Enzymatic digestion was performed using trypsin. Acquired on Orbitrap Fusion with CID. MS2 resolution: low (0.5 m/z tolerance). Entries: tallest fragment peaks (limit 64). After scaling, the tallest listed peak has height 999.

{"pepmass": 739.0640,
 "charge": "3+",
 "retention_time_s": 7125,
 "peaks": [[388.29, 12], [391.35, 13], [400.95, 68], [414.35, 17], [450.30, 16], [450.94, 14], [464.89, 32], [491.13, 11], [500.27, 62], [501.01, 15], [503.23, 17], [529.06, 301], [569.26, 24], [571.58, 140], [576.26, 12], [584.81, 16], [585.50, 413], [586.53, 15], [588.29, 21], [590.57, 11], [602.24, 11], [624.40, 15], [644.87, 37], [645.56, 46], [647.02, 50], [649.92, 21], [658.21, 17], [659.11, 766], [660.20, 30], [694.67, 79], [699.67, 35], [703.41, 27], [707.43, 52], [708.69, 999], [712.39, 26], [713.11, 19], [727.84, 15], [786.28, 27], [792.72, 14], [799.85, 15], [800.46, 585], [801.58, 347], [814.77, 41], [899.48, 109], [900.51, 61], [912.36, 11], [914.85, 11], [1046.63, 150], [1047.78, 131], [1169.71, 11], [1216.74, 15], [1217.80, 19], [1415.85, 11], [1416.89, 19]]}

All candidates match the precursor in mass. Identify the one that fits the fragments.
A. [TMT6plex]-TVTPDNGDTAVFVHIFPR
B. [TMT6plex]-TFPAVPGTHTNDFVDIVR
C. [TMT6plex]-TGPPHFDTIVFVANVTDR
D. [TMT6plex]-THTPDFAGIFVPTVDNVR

D fits best.

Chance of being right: 99%
What each peak is:
y7^2: 400.95
b6^2: 464.89
b7^2: 500.27
b8^2: 529.06
b3: 569.26
y10-H2O^2: 571.58
b9^2: 585.50
b10-H2O^2: 649.92
b10^2: 659.11
y6: 703.41
b11^2: 708.69
y7: 800.46
y7 isotope: 801.58
y8: 899.48
y9: 1046.63
y11: 1216.74